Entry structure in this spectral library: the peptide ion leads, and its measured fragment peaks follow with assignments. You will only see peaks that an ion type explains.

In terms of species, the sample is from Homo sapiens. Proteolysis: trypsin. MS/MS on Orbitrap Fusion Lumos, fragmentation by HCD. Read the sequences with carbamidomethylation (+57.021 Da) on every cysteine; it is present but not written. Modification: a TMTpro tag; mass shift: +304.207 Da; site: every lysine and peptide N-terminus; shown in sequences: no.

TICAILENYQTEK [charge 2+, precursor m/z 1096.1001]
305.214 360 tag ion
345.159 87 int ICA
378.267 119 a1
406.262 994 b1
451.320 924 y1
491.351 110 a2
501.337 107 b2-H2O
519.346 527 b2
562.350 74 y2-H2O
580.363 432 y2
651.383 126 a3
663.402 62 y3-H2O
679.377 505 b3
681.411 570 y3
722.420 125 a4
750.414 822 b4
791.457 62 y4-H2O
792.446 148 y4-NH3
809.470 364 y4
835.503 142 a5
863.499 999 b5
972.532 308 y5
976.582 450 b6
977.586 519 b6 13C
1068.566 48 y6-H2O
1069.550 48 y6-NH3
1086.575 359 y6
1087.580 434 precursor-NH3 2+
1105.624 275 b7
1197.616 45 y7-H2O
1215.618 263 y7
1216.619 310 y7 13C
1219.669 206 b8
1311.686 49 y8-NH3
1312.696 51 y8-NH3 13C
1328.702 306 y8
1354.732 47 a9
1382.733 99 b9
1441.792 76 y9
1510.788 54 b10
Estimated confidence: confident

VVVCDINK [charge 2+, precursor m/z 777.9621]
276.064 36 int CD
305.214 406 tag ion
375.134 22 int VCD
376.288 410 a1
404.283 999 b1
451.320 422 y1
474.202 35 int VVCD
475.357 75 a2
503.351 815 b2
548.335 47 y2-NH3
565.363 470 y2
574.424 48 a3
602.420 498 b3
678.447 487 y3
734.454 60 a4
762.449 153 b4
768.956 79 precursor-H2O 2+
769.451 132 precursor-NH3 2+
793.474 279 y4
877.477 824 b5
935.492 38 y5-H2O
936.479 49 y5-NH3
953.504 519 y5
962.566 44 a6
990.562 354 b6
1035.549 26 y6-NH3
1052.573 512 y6
1076.612 25 a7
1104.604 280 b7
1134.615 25 y7-NH3
1151.641 561 y7
Estimated confidence: confident